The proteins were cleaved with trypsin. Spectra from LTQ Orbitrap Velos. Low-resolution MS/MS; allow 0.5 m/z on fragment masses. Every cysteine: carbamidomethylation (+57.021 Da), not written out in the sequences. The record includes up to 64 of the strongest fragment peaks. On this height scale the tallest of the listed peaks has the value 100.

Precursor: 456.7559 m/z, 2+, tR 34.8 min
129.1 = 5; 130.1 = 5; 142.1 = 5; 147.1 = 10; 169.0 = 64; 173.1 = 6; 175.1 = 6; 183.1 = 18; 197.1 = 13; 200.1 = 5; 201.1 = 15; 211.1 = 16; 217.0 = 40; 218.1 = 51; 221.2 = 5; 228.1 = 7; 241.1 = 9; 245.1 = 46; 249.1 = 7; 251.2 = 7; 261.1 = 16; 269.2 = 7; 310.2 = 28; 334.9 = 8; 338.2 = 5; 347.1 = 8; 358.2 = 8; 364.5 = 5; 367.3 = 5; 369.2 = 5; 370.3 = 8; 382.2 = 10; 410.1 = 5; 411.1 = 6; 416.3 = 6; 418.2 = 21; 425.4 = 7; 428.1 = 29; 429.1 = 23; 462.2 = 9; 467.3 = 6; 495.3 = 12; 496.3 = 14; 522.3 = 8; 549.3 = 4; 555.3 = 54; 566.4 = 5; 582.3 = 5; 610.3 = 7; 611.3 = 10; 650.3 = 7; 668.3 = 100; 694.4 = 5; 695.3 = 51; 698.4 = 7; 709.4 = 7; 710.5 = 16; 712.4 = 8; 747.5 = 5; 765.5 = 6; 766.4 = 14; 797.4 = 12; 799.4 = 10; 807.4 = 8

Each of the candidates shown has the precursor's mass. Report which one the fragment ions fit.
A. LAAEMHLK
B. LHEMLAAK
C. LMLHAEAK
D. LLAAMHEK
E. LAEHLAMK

Select C (LMLHAEAK).

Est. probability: 0.99
Peaks accounted for: 147.1: y1 +K | 218.1: y2 +A | 347.1: y3 +E | 418.2: y4 +A | 555.3: y5 +H | 668.3: y6 +L | 334.9: y6++ | 799.4: y7 +M | 245.1: b2 +LM | 358.2: b3 +L | 495.3: b4 +H | 566.4: b5 +A | 695.3: b6 +E | 766.4: b7 +A | 129.1: y1-H2O | 200.1: y2-H2O | 201.1: y2-NH3 | 650.3: y6-H2O | 217.0: a2 | 467.3: a4